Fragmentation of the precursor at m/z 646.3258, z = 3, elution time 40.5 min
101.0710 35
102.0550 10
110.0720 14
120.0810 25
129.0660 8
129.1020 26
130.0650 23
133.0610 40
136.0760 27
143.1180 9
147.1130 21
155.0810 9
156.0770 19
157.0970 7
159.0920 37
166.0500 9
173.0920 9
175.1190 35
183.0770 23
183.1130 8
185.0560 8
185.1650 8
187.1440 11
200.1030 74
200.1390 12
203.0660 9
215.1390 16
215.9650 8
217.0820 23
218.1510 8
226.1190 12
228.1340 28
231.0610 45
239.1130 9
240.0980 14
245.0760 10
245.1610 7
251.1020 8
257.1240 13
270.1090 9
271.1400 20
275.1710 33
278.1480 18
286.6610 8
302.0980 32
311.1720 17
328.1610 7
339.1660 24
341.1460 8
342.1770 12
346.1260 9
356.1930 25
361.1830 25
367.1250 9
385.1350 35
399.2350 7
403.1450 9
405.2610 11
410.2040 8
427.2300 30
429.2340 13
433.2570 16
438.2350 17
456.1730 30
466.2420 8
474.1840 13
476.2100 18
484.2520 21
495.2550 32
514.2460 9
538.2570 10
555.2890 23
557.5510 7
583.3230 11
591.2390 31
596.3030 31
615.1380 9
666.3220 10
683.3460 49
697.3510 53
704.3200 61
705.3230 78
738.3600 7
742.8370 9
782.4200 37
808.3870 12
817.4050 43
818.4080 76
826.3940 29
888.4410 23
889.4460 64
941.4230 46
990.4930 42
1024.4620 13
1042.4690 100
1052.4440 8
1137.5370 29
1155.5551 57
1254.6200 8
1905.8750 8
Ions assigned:
imm. Q 101.07
imm. E 102.06
y1-H2O 129.10
imm. Y 136.08
y1 147.11
b2-NH3 183.08
b2 200.10
y2-H2O 200.14
y2 218.15
int. AGV 228.13
int. QAG 257.12
b3 271.14
y3 275.17
b4 328.16
int. TDE 346.13
int. VQQ 356.19
a5 399.24
b5-NH3 410.20
b5 427.23
int. VLTD 429.23
y4 438.24
y5 495.26
b6-NH3 538.26
b6 555.29
y6 596.30
b7-NH3 666.32
b7 683.35
y7 697.35
b8 782.42
y8-H2O 808.39
y8 826.39
y9 941.42
y10-H2O 1024.46
y10 1042.47
y11-H2O 1137.54
y11 1155.56
y12 1254.62
Sequences that fit:
- AQAGVQQVLTDETTGYGAK (almost certain, 99%)
PTMs: none; Formula: C82H133N23O31; Monoisotopic mass: 1935.9538 Da; Precursor error: +0.9 ppm; Intensity explained: 44%; Bonds covered: 17 of 18; From protein: Uncharacterized protein Rv2091c (Rv2091c, P9WLJ5); Protein's organism: Mycobacterium tuberculosis; Measured neutral mass: 1935.956 Da; Order not fixed by the main ion series: A1-Q2
Further peaks fit a co-eluting peptide: DDATAILDDADR, 2+, precursor 645.79. Ions: y1 175.12, b2 231.06, b3 302.10, y3 361.18, b4 403.15, b5 474.18, y4 476.21, y5 591.24, y6 704.32, y7 817.41, y8 888.44

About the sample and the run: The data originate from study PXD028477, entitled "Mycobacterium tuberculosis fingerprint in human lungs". The study's record names Homo sapiens and Mycobacterium tuberculosis H37Rv. Recorded for this sample: material: exhaled breath condensate; extract: total protein, trypsin digest. Protease for the digest: trypsin. The instrument used was Q Exactive HF-X.